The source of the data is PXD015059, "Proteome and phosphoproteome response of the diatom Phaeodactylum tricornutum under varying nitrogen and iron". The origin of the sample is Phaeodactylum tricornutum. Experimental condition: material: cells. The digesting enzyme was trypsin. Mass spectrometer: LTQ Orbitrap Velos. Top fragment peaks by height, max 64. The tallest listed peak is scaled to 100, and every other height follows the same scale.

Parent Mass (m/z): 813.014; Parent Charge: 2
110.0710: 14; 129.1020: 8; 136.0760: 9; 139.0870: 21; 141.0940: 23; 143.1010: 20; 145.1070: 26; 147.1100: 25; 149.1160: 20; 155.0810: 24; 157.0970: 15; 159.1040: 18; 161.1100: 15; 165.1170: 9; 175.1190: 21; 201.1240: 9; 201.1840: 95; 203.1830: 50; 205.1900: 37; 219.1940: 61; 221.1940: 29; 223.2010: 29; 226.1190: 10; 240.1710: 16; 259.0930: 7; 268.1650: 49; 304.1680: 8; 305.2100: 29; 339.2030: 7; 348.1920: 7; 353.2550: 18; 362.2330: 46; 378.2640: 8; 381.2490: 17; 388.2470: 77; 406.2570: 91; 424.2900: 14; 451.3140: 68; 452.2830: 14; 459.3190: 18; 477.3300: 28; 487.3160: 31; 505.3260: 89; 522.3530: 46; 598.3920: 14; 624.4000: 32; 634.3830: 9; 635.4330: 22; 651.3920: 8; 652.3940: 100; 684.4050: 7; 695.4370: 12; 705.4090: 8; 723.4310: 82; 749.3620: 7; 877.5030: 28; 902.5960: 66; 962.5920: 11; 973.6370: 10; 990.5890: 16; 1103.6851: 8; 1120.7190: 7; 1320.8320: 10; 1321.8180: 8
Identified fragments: 451.3140: y1, 522.3530: y2, 635.4330: y3, 902.5960: y6, 973.6370: y7, 487.3160: y7^2, 1120.7190: y8, 406.2570: b1, 505.3260: b2, 652.3940: b3, 723.4310: b4, 877.5030: b6, 990.5890: b7, 1103.6851: b8, 634.3830: b3-H2O, 378.2640: a1, 477.3300: a2, 624.4000: a3, 695.4370: a4, 962.5920: a7, 155.0810: internal-PG, 226.1190: internal-APG, 268.1650: internal-PGL, 339.2030: internal-APGL, 381.2490: internal-PGLL, 452.2830: internal-PGLLA, 305.2100: whole tag
Best candidate: [iTRAQ8plex]-TVFAPGLLAK[iTRAQ8plex]
Confidence: almost certain
Chemical formula: C63[13C]14H129N17[15N]2O18; Monoisotopic mass: 1624.0173 Da; Intensity explained: 53%; Cleavages seen: 8 of 9; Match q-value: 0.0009; From protein: Mg-protoporphyrin IX chelatase (PHATRDRAFT_50740, B7FTA2); Location: 220-229; Order not fixed by the main ion series: P5-G6